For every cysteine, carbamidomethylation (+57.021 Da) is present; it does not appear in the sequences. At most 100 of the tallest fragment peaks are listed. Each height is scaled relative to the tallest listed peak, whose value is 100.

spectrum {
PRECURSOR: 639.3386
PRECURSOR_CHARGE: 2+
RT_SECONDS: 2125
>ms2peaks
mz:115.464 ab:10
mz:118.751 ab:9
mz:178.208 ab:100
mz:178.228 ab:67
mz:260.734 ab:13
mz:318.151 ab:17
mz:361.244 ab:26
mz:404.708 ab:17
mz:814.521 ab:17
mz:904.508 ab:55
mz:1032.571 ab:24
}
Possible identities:
1. SGTQSDK[GG]VTLK - high, 90%
Mods: a diglycine remnant of ubiquitin on K7
Chemical formula: C52H92N16O21
Calculated mass: 1276.6623 Da
Mass error: +0.3 ppm
Intensity explained: 30%
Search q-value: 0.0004
Observed mass: 1276.663 Da
Order not fixed by the main ion series: S1-T3, S5-V8, T9-K11
What each peak is: {"904.508": "y7", "361.244": "y3", "1032.571": "y8"}

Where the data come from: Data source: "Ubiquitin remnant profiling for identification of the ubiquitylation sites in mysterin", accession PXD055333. The biological source of the sample is Homo sapiens. Recorded for this sample: strain: HEK293T; material: cells; genotype: mysterin RING finger mutant (H4014N) overexpression; extract: K-ε-GG ubiquitin remnant peptide enrichment. The digesting enzyme was trypsin. Instrument and fragmentation method: Orbitrap Fusion Lumos, HCD.